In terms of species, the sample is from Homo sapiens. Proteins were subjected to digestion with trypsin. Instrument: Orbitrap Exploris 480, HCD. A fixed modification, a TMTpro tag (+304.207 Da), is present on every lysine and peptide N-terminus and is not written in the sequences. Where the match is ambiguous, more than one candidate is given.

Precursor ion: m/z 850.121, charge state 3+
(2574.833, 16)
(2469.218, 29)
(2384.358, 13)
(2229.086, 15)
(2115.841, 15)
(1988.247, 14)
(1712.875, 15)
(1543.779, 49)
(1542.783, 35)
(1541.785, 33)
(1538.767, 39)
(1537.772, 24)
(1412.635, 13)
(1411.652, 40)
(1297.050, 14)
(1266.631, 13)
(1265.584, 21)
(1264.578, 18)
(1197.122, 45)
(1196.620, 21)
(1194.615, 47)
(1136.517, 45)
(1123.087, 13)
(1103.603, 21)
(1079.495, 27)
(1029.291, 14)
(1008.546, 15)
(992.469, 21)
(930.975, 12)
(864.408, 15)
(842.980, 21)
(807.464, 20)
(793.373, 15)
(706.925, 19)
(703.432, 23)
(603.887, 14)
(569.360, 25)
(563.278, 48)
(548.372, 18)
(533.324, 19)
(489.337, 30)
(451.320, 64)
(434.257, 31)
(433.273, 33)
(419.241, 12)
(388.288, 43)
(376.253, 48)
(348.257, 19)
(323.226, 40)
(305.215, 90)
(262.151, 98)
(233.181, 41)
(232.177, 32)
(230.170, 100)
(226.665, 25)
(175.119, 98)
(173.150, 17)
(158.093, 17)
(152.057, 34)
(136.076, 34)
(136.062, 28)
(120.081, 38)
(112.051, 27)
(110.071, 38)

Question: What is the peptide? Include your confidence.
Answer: {"ALSEKFQGSGAATETAESR": "99%"}

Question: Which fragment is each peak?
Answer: 120.081 is imm F | 158.093 is y1-NH3 | 175.119 is y1 | 262.151 is y2 | 305.215 is cleaved tag | 348.257 is a1 | 376.253 is b1 | 489.337 is b2 | 548.372 is a3 | 563.278 is y5 | 569.360 is b5++ | 706.925 is b7++ | 793.373 is y7 | 807.464 is b10++ | 842.980 is b11++ | 864.408 is y8 | 992.469 is y10 | 1079.495 is y11 | 1136.517 is y12 | 1264.578 is y13 | 1265.584 is y13 13C | 1411.652 is y14